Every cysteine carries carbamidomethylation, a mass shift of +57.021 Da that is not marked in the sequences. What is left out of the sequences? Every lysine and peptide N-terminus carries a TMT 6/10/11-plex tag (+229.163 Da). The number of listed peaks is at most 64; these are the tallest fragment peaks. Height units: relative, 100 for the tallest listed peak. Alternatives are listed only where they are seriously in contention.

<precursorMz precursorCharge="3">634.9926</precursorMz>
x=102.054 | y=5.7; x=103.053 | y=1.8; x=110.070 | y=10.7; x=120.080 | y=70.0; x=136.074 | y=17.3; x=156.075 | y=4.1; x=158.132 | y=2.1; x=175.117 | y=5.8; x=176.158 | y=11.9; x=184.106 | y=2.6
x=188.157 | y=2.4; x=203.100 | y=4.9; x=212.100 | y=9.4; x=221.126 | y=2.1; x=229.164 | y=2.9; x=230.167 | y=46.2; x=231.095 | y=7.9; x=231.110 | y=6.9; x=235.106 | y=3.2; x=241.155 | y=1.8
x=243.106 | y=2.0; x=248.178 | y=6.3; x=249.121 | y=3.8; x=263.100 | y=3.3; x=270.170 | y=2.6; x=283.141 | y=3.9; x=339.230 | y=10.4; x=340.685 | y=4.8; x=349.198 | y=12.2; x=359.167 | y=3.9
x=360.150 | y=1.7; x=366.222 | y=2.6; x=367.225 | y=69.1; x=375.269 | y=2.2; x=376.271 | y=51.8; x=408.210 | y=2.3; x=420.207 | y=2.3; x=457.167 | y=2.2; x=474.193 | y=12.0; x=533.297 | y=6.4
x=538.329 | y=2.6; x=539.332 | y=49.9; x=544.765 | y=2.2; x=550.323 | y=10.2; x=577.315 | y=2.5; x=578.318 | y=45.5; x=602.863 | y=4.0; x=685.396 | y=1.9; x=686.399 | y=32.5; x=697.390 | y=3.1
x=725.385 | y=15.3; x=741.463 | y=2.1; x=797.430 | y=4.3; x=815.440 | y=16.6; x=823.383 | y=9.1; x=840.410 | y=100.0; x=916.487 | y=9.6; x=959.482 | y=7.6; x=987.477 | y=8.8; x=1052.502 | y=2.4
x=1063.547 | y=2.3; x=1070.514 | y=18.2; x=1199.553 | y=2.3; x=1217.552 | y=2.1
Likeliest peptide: HPNFDFTQ(deam)FYK
Confidence: 0.99
Modifications: deamidation on Q8 | Elemental formula: C86[13C]8H129N17[15N]2O23 | Mass error: -8.3 ppm | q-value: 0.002 | Organism: Nematostella vectensis
Fragment ions:
x=102.054 | y=5.7 | id=n/a; x=103.053 | y=1.8 | id=n/a; x=110.070 | y=10.7 | id=Imm-H; x=120.080 | y=70.0 | id=Imm-F; x=136.074 | y=17.3 | id=Imm-Y; x=156.075 | y=4.1 | id=n/a; x=158.132 | y=2.1 | id=n/a; x=175.117 | y=5.8 | id=n/a; x=176.158 | y=11.9 | id=n/a; x=184.106 | y=2.6 | id=internal PN-28
x=188.157 | y=2.4 | id=n/a; x=203.100 | y=4.9 | id=internal TQ(deam)-28; x=212.100 | y=9.4 | id=internal PN; x=221.126 | y=2.1 | id=internal FT-28; x=229.164 | y=2.9 | id=n/a; x=230.167 | y=46.2 | id=intact tag; x=231.095 | y=7.9 | id=internal TQ(deam); x=231.110 | y=6.9 | id=internal FT-18; x=235.106 | y=3.2 | id=internal FD-28; x=241.155 | y=1.8 | id=n/a
x=243.106 | y=2.0 | id=n/a; x=248.178 | y=6.3 | id=n/a; x=249.121 | y=3.8 | id=internal FT; x=263.100 | y=3.3 | id=internal FD; x=270.170 | y=2.6 | id=y2^2; x=283.141 | y=3.9 | id=n/a; x=339.230 | y=10.4 | id=a1; x=340.685 | y=4.8 | id=n/a; x=349.198 | y=12.2 | id=n/a; x=359.167 | y=3.9 | id=internal PNF
x=360.150 | y=1.7 | id=n/a; x=366.222 | y=2.6 | id=n/a; x=367.225 | y=69.1 | id=b1; x=375.269 | y=2.2 | id=n/a; x=376.271 | y=51.8 | id=y1; x=408.210 | y=2.3 | id=n/a; x=420.207 | y=2.3 | id=n/a; x=457.167 | y=2.2 | id=n/a; x=474.193 | y=12.0 | id=internal PNFD; x=533.297 | y=6.4 | id=n/a
x=538.329 | y=2.6 | id=n/a; x=539.332 | y=49.9 | id=y2; x=544.765 | y=2.2 | id=b7^2; x=550.323 | y=10.2 | id=a3; x=577.315 | y=2.5 | id=n/a; x=578.318 | y=45.5 | id=b3; x=602.863 | y=4.0 | id=n/a; x=685.396 | y=1.9 | id=n/a; x=686.399 | y=32.5 | id=y3; x=697.390 | y=3.1 | id=a4
x=725.385 | y=15.3 | id=b4; x=741.463 | y=2.1 | id=n/a; x=797.430 | y=4.3 | id=y4-18; x=815.440 | y=16.6 | id=y4; x=823.383 | y=9.1 | id=b5-17; x=840.410 | y=100.0 | id=b5; x=916.487 | y=9.6 | id=y5; x=959.482 | y=7.6 | id=a6; x=987.477 | y=8.8 | id=b6; x=1052.502 | y=2.4 | id=n/a
x=1063.547 | y=2.3 | id=y6; x=1070.514 | y=18.2 | id=b7-18; x=1199.553 | y=2.3 | id=b8-18; x=1217.552 | y=2.1 | id=n/a

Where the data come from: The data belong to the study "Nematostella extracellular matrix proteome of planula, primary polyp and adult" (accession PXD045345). The material is from Nematostella vectensis. Experimental condition: material: decellularized mesoglea (extracellular matrix). Protease for the digest: trypsin. The spectra were recorded on Q Exactive.